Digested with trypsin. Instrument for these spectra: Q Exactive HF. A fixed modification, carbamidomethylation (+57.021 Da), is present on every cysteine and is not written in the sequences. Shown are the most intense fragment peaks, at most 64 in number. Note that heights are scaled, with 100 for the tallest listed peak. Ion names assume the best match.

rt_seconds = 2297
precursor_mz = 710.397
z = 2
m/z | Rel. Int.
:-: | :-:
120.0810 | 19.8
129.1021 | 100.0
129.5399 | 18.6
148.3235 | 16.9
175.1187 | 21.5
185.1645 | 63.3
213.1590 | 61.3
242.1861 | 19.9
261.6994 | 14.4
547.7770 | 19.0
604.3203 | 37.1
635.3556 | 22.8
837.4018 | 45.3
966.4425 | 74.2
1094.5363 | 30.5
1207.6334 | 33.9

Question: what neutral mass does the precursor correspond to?
First m/z − 1.00728, then × 2: 1418.779 Da.

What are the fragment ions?
imm(F): 120.0810
y1: 175.1187
a2: 185.1645
b2: 213.1590
int. LK: 242.1861
y9^2: 547.7770
y10^2: 604.3203
y5: 635.3556
y7: 837.4018
y8: 966.4425
y9: 1094.5363
y10: 1207.6334

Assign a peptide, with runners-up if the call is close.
{"VILKESDEFIAR": "secure"}

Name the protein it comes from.
Triosephosphate isomerase (ASPBRDRAFT_165916, A0A1L9UZR2), residues 99 to 110.

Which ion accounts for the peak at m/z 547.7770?
m/z: 547.7770 | Ion: y9^2 | Description: the last 9 residues (KESDEFIAR), charge 2+

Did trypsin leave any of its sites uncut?
The number of missed sites is 1: after K4.

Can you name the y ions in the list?
y1, y5, y7, y8, y9 and y10.